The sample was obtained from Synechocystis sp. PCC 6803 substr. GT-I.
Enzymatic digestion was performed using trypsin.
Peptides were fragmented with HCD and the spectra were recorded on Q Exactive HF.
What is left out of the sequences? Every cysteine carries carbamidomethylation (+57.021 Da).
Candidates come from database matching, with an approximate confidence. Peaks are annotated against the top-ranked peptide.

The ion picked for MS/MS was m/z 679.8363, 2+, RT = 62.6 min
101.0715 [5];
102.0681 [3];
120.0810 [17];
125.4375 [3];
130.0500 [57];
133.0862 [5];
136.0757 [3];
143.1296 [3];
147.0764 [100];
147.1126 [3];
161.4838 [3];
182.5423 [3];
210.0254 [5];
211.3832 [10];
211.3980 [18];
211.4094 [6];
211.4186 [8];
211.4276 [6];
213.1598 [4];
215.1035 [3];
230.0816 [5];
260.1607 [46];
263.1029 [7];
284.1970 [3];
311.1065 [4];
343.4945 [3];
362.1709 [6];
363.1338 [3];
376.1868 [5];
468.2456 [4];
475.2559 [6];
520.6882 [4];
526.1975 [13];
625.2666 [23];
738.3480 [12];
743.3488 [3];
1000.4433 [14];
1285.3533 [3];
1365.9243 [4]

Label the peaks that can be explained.
y1 +Q at 147.0764, y2 +I at 260.1607, b2 +YM[Oxidation] at 311.1065, b4 +SQ at 526.1975, b5 +V at 625.2666, b6 +L at 738.3480, b8 +FD at 1000.4433, y1-NH3 at 130.0500, VL internal at 213.1598, DV internal at 215.1035, FD internal at 263.1029, FDV internal at 362.1709, M[Oxidation]SQ internal at 363.1338, LFD internal at 376.1868, VLFD internal at 475.2559, imm. Q at 101.0715, imm. F at 120.0810, imm. Y at 136.0757

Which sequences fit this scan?
YM[Oxidation]SQVLFDVIQ
Estimated confidence: 99%
Runners-up: none

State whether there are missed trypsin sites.
No missed cleavages.

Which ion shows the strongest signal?
The ion observed at m/z 147.0764 is y1. It represents the last residue (Q), charge 1+.

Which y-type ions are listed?
y1 and y2.